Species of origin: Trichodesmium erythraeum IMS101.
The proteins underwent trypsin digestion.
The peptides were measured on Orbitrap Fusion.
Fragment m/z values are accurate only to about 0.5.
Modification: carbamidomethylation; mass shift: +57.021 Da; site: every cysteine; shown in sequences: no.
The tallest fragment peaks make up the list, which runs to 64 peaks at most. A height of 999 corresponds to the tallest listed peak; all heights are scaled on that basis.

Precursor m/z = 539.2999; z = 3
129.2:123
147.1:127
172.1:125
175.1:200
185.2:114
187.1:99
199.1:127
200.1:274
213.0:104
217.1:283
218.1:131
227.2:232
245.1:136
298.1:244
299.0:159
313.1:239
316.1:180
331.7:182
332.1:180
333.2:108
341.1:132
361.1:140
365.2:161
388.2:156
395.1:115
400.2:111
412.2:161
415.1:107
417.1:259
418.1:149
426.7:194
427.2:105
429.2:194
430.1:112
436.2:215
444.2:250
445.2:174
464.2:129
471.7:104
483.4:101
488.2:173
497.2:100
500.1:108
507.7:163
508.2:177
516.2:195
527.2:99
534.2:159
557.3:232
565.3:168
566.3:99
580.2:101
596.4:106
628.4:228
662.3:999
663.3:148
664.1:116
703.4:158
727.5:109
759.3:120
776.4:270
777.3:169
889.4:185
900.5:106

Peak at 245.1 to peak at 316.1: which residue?
The gap equals 71.0 and corresponds to alanine (A), which has a residue mass of 71.0.

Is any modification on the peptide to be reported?
No, nothing to report.

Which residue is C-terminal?
Lysine, i.e. K.

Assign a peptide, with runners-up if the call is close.
MLAQLAVLNPEAFAK (confident)

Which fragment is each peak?
147.1 (y1 +K), 365.2 (y3 +FA), 436.2 (y4 +A), 565.3 (y5 +E), 662.3 (y6 +P), 776.4 (y7 +N), 889.4 (y8 +L), 245.1 (b2 +ML), 316.1 (b3 +A), 444.2 (b4 +Q), 557.3 (b5 +L), 628.4 (b6 +A), 200.1 (y2-H2O), 298.1 (b3-H2O), 217.1 (a2), 663.3 (y6 iso1), 777.3 (y7 iso1)

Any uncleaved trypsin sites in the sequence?
No.